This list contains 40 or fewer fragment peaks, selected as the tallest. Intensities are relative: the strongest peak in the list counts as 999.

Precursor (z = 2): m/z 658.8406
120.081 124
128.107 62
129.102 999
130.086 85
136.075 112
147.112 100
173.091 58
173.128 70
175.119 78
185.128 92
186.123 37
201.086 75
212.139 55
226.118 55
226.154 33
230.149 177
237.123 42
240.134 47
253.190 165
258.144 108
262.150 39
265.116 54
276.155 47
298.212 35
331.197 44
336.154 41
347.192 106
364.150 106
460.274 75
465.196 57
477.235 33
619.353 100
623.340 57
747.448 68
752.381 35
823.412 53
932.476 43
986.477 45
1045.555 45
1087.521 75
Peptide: TKTYAEYLAEK
Probability correct: 0.99
Lower-ranked matches: none
PTMs: none; Elemental formula: C60H93N13O20; Intensity explained: 65%; Bonds covered: 9 of 10
Fragment ions:
147.11,y1
276.16,y2
347.19,y3
460.27,y4
623.34,y5
752.38,y6
823.41,y7
986.48,y8
1087.52,y9
230.15,b2
331.20,b3
129.10,y1-H2O
130.09,y1-NH3
258.14,y2-H2O
212.14,b2-H2O
477.24,b4-NH3
336.15,TYA internal
364.15,YAE internal
465.20,TYAE internal
136.08,immonium Y

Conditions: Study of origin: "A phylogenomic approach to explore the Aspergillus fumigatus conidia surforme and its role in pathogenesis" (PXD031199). Experimental condition: material: conidial surface peptides (trypsin shaving); medium: potato dextrose agar. The digest was prepared with trypsin. Run on Q Exactive HF.